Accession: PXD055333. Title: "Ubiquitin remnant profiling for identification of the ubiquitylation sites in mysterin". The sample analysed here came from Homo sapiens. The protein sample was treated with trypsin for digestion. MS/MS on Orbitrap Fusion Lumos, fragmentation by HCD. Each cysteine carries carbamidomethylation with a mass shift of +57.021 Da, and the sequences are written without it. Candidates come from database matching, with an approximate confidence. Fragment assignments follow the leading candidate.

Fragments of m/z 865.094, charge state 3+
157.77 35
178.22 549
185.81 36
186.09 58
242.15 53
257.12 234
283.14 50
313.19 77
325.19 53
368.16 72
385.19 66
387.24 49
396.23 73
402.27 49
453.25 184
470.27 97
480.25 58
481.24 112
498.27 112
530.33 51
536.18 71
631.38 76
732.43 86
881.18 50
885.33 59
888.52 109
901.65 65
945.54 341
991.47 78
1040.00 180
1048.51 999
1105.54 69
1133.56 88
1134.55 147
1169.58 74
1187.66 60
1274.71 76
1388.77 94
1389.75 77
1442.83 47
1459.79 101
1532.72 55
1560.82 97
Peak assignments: 1048.51 (y(19)^2+) | 945.54 (y(10)) | 257.12 (b(3)) | 1040.00 (y(19)-NH3^2+) | 481.24 (b(6)-NH3) | 498.27 (b(6)) | 888.52 (y(9)) | 1459.79 (y(14)) | 1560.82 (y(15)) | 1388.77 (y(13)) | 1133.56 (y(21)^2+) | 732.43 (y(7)) | 991.47 (y(18)-NH3^2+) | 313.19 (internal QAL) | 631.38 (y(6)) | 1274.71 (y(12)) | 368.16 (b(5)-NH3) | 536.18 (internal PCDY) | 385.19 (b(5)) | 1187.66 (y(11)) | 480.25 (b(6)-H2O) | 186.09 (internal GQ) | 242.15 (internal AGL) | 530.33 (y(5)) | 402.27 (y(4))
Best hit: AGQAGLPCDYTANSK[GG]GGVTTQALAK
Estimated confidence: 99%
Alternatives: none close
Mods: a diglycine remnant of ubiquitin on K15
Calculated mass: 2592.2602 Da
Cleavages seen: 15 of 24
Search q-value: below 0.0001
Taxon: Homo sapiens
Precursor neutral mass: 2592.260 Da